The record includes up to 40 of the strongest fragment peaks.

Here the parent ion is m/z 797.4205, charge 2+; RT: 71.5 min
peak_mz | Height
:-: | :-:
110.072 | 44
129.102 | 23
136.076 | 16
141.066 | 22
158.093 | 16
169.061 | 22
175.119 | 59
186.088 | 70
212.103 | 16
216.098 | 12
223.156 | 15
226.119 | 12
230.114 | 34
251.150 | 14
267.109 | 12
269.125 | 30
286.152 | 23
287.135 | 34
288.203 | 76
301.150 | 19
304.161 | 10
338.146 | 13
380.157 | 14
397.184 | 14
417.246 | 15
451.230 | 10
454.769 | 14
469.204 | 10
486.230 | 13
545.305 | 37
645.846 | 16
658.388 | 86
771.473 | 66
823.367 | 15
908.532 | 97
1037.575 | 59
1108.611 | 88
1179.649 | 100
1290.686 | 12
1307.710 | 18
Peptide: ANTQAAEHILQEIR, probability 99%
Mods: none
Formula: C67H112N22O23
Calculated monoisotopic mass: 1592.8271 Da
Mass error: -0.4 ppm
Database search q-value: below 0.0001
Protein: 3-hydroxy-3-methylglutaryl coenzyme A reductase (mvaA, A0A0D6GTK5)
Residues: 410-423
Order taken from the database: A1-N2
Peaks accounted for:
  1179.649 y10
  908.532 y7
  1108.611 y9
  658.388 y5
  288.203 y2
  186.088 b2
  771.473 y6
  1037.575 y8
  175.119 y1
  110.072 imm(H)
  545.305 y4
  230.114 internal TQ
  287.135 b3
  269.125 b3-H2O
  169.061 b2-NH3
  301.150 internal TQA
  1307.710 y11
  158.093 a2
  212.103 internal TQ-H2O
  645.846 y11-NH3^2
  823.367 b8
  223.156 internal HI-CO
  417.246 y3
  397.184 b4-H2O
  251.150 internal HI
  454.769 y7^2
  486.230 b5
  338.146 internal AEH
  1290.686 y11-NH3
  267.109 internal EH
  216.098 internal NT
  469.204 b5-NH3
  451.230 internal AEHI

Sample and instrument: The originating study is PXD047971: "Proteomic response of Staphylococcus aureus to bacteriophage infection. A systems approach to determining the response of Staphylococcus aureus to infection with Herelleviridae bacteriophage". Organism: Staphylococcus aureus. Experimental condition: strain: SA191REV (sequence type 239); material: cells; medium: LB. enzyme=trypsin. MS used: Q Exactive HF.